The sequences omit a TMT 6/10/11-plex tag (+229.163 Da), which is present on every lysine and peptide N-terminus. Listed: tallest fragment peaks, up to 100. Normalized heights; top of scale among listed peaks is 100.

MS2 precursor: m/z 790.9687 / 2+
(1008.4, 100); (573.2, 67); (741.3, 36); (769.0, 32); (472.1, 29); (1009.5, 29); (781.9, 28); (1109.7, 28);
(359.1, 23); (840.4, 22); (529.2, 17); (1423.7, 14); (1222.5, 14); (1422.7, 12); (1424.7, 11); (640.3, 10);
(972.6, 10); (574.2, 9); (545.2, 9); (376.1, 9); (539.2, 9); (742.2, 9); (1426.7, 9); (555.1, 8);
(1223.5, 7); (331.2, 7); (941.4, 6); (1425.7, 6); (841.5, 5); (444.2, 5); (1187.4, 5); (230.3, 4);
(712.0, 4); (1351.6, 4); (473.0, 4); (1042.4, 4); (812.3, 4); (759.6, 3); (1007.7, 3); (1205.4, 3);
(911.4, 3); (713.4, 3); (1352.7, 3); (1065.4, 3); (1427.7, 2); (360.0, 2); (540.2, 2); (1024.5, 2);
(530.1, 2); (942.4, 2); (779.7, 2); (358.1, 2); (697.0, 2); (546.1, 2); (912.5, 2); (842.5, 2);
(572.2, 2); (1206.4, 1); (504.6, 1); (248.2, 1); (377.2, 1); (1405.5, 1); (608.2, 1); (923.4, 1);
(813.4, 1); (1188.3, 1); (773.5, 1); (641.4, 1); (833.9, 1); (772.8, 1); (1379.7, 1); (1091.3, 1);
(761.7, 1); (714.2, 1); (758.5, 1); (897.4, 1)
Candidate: ELTPAVTTYK, probability 0.99
Formula: C67[13C]8H123N13[15N]2O21 | Calculated mass: 1579.9227 Da | Mass error: +0.1 ppm | Protein: Immunoglobulin G-binding protein G (spg, P06654) | Protein positions: 291-300 | Species: Streptococcus sp. | Measured neutral mass: 1579.923 Da | Termini: one end was not made by the enzyme
Fragment assignments: 331.2: a1, 359.1: b1 or y1-NH3, 376.1: y1, 377.2: y1 13C, 444.2: a2, 472.1: b2, 473.0: b2 13C, 539.2: y2, 540.2: y2 13C, 545.2: a3, 555.1: b3-H2O or y8(2+), 573.2: b3, 574.2: b3 13C, 640.3: y3, 641.4: y3 13C, 741.3: y4 or b5, 781.9: precursor-H2O(2+), 812.3: a6, 840.4: y5 or b6, 911.4: y6, 912.5: y6 13C, 941.4: b7, 942.4: b7 13C, 1008.4: y7, 1009.5: y7 13C, 1042.4: b8, 1187.4: b9-H2O, 1188.3: b9-H2O 13C, 1205.4: b9, 1206.4: b9 13C, 1222.5: y9, 1223.5: y9 13C

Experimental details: This one is from Homo sapiens. The digestion used trypsin. Mass spectrometer: Orbitrap Fusion Lumos. Fragmentation method: CID. The fragment scans are low resolution (about ±0.5 m/z).